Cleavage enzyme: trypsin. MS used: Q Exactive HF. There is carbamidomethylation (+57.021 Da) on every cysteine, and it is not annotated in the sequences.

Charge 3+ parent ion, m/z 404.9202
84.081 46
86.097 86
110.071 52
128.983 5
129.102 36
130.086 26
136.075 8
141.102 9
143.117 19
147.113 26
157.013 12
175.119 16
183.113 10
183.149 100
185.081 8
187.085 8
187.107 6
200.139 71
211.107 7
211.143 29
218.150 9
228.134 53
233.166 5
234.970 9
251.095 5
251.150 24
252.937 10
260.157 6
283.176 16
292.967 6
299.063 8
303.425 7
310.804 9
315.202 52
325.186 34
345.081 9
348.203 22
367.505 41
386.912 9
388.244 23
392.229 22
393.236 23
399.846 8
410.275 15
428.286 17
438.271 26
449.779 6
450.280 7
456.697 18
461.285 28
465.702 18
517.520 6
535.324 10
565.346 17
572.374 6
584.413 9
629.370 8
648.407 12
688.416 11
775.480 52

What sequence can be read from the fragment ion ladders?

The precursor, m/z 404.9202 with charge state 3+, has neutral mass 1211.739 Da.

The y-ion series, read from the C-terminus, with a start of 19.018 (water plus a proton):
y1 147.113: +128.095 = K
y2 218.150: +71.037 = A
y3 315.202: +97.052 = P
y4 428.286: +113.084 = L/I
y5 565.346: +137.060 = H
y7 775.480: +210.134 = a gap (could be L/I + P, in either order)
End of the y ladder to MH+: 437.27 = a stretch of undetermined residues

Take a proton (1.007) as the start and read the b series from the N-terminus:
b2 211.143: +210.136 = a gap (could be L/I + P, in either order)
b3 325.186: +114.043 = N
b4 438.271: +113.085 = L/I
b5 535.324: +97.053 = P
b6 648.407: +113.083 = L/I

These singly charged ions give only part of the sequence: {210.136}NLPLHLPAK. I and L are not distinguished.

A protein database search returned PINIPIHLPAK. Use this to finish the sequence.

The gap of 210.136 is PI, calculated 210.137.
Total: 1211.739 Da calculated, 1211.739 Da from the precursor.

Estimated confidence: 0.99
Peak labels: imm(K-NH3) (84.081), imm(L/I) (86.097), imm(H) (110.071), y1-H2O (129.102), y1-NH3 (130.086), y1 (147.113), a2 (183.149), y2-H2O (200.139), b2 (211.143), y2 (218.150), IN internal (228.134), IH internal (251.150), y5++ (283.176), y3 (315.202), b3 (325.186), PIH internal (348.203), y7++ (388.244), b7++ (393.236), y4-H2O (410.275), y4 (428.286), b4 (438.271), b8++ (449.779), IPIH internal (461.285), b5 (535.324), y5 (565.346), b6 (648.407), y7 (775.480)